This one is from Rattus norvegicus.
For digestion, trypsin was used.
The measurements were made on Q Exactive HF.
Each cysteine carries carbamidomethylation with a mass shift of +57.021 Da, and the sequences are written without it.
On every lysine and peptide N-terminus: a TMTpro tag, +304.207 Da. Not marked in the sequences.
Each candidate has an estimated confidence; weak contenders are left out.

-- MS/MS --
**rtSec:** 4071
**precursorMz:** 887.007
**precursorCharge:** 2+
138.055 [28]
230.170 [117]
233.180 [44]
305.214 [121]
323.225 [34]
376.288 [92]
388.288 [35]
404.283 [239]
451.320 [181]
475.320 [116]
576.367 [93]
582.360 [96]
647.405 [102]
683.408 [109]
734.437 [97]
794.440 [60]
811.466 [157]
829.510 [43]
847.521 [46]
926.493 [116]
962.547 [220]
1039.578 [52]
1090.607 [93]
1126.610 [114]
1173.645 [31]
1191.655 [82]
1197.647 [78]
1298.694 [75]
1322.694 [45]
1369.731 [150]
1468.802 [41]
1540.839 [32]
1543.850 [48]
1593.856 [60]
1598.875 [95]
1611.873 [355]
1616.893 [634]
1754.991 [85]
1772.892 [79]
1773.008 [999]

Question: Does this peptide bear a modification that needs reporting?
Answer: No reportable modification.

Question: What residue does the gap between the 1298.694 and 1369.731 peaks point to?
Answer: Spacing 71.037 -> alanine (A), residue mass 71.037.

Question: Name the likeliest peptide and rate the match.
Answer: VATASLDQTMK
P(correct): 0.99

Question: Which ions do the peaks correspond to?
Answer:
1773.01 → parent
404.28 → b1
962.55 → b7
451.32 → y1
811.47 → y4
1369.73 → y10
305.21 → tag ion
475.32 → b2
926.49 → y5
1126.61 → y7
683.41 → y3
647.41 → b4
734.44 → b5
582.36 → y2
576.37 → b3
1090.61 → b8
376.29 → a1
1191.66 → b9
1197.65 → y8
1298.69 → y9
794.44 → y4-NH3
1039.58 → y6
847.52 → b6
1322.69 → b10
829.51 → b6-H2O
1173.65 → b9-H2O

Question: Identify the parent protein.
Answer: WD repeat-containing protein 18 (Wdr18, Q499N3), residues 189 to 199.

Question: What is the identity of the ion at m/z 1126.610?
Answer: Peak m/z 1126.610 -> y7: the last 7 residues (SLDQTMK), charge 1+.

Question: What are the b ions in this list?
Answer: b1, b2, b3, b4, b5, b6, b7, b8, b9 and b10.